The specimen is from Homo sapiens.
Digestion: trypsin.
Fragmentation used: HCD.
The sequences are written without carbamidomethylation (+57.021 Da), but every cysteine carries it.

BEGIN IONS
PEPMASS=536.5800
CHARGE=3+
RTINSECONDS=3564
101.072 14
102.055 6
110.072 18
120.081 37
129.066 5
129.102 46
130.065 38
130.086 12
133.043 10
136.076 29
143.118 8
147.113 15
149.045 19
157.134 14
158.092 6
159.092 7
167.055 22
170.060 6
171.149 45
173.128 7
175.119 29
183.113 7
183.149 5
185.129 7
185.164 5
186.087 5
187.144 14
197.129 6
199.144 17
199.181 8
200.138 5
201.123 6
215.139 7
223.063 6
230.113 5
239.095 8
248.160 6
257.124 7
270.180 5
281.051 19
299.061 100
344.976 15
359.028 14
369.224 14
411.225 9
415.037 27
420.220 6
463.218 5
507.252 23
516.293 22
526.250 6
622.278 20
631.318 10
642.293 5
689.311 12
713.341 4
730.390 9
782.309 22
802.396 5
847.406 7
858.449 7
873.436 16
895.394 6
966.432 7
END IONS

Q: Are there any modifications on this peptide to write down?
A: No, there is none to report.

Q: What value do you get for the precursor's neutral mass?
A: 1606.718 Da, the result of (m/z minus 1.00728) times 3.

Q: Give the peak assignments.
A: y1 +R 175.12, y4 +SSA 420.22, y5 +S 507.25, y6 +D 622.28, y7 +C 782.31, y8 +L 895.39, y9 +A 966.43, b2 +QG 186.09, b3 +A 257.12, b6 +QWA 642.29, b7 +A 713.34, a1 101.07, a2 158.09, Imm-C(cam) 133.04, Imm-W 159.09

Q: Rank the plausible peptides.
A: QGAQWAALCDSSSAR (confidence 99%)

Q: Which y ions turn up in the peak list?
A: y1, y4, y5, y6, y7, y8 and y9.